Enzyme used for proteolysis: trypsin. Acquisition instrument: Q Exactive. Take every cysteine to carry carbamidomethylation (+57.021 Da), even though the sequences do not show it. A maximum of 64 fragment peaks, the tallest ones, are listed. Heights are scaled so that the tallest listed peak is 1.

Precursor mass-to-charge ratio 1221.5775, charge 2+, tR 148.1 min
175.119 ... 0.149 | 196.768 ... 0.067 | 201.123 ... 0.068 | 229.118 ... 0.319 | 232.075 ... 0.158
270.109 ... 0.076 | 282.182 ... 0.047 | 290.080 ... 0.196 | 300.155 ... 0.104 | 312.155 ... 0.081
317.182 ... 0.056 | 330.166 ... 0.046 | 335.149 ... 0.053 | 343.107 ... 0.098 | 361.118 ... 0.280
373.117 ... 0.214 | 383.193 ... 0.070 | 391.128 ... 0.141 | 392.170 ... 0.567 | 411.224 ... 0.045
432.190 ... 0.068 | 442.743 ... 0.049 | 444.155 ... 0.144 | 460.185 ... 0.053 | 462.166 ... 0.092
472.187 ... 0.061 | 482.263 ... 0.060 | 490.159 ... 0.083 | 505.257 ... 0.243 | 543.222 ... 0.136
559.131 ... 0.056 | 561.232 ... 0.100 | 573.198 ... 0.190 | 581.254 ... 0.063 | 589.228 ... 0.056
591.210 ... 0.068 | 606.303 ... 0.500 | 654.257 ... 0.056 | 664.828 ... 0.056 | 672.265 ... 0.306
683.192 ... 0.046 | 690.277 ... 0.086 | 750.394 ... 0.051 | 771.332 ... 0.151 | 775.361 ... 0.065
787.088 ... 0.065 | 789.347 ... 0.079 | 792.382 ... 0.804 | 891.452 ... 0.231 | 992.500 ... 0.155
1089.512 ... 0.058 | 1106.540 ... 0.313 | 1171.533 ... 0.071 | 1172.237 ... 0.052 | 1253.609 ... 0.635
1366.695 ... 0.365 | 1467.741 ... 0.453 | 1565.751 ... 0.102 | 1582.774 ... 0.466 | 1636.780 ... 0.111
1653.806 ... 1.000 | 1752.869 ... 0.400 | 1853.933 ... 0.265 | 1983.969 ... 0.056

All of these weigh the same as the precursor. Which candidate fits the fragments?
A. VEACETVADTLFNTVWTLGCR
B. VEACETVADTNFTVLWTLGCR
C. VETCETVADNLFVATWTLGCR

(A)
Matched ions (b and y): 22 for A, 18 for B and 8 for C.

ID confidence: confident
Peaks accounted for: 175.119 y1; 201.123 a2; 229.118 b2; 232.075 internal AC; 290.080 internal CE; 300.155 b3; 312.155 internal ETV-18; 330.166 internal ETV; 335.149 y2; 343.107 internal EAC-18; 361.118 internal EAC; 373.117 internal CET-18; 391.128 internal CET; 392.170 y3; 432.190 a4; 460.185 b4; 462.166 internal ACET; 490.159 internal EACE; 505.257 y4; 561.232 a5; 589.228 b5; 606.303 y5; 672.265 b6-18; 690.277 b6; 771.332 b7-18; 775.361 y6-17; 789.347 b7; 792.382 y6; 891.452 y7; 992.500 y8; 1089.512 y9-17; 1106.540 y9; 1171.533 b11-18; 1253.609 y10; 1366.695 y11; 1467.741 y12; 1565.751 y13-17; 1582.774 y13; 1636.780 y14-17; 1653.806 y14; 1752.869 y15; 1853.933 y16